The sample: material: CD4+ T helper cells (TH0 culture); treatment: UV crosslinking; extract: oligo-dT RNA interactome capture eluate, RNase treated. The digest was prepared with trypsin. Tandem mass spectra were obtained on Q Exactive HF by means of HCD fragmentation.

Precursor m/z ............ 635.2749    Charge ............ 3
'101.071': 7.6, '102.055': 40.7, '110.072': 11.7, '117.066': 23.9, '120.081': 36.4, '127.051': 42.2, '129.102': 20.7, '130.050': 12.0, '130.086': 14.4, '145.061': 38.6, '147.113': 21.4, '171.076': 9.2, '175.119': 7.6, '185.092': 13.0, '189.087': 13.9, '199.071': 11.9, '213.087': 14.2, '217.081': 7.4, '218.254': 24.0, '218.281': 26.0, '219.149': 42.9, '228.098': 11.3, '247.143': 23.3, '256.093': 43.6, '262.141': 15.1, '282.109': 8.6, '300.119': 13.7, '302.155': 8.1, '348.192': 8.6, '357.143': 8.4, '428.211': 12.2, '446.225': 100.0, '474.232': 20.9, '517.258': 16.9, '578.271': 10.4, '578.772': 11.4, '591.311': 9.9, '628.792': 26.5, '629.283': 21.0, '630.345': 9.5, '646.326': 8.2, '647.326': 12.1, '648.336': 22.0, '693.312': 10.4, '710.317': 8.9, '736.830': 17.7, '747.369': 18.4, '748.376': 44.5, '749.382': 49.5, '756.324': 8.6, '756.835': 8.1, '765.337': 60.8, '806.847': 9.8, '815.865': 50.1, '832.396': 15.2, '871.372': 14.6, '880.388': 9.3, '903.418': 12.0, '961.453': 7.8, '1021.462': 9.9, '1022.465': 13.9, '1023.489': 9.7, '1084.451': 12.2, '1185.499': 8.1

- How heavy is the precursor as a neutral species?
  It comes to 1902.803 Da, via (m/z − 1.00728) × 3.

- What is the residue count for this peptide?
  A total of 18 residues.

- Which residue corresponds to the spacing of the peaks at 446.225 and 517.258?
  The match is alanine (A): gap 71.033, residue mass 71.037.

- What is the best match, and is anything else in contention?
  1) GSETGSETH[+57.0215]ESDLAPSDK	0.85
2) something unlisted	0.15

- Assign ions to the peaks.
  446.23  y4
765.34  y14^2+
815.87  y15^2+
256.09  b3-H2O
127.05  b2-H2O
102.06  imm. E
145.06  b2
628.79  y11^2+
117.07  a2
147.11  y1
129.10  y1-H2O
736.83  y13^2+
517.26  y5
832.40  y8
262.14  y2
871.37  y16-H2O^2+
130.09  y1-NH3
189.09  internal-SE-CO
300.12  internal-PSD
185.09  internal-PS
428.21  y4-H2O
199.07  internal-SE-H2O
110.07  imm. H
578.77  y10^2+ iso1
693.31  y12^2+
578.27  y10^2+
630.35  y6
880.39  y16^2+
756.32  y14-H2O^2+
282.11  internal-PSD-H2O
357.14  b4-H2O
756.84  y14-NH3^2+
961.45  y9
217.08  internal-SE

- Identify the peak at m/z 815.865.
  Ion y15^2+ is the peak at m/z 815.865: the last 15 residues (TGSETHESDLAPSDK), charge 2+.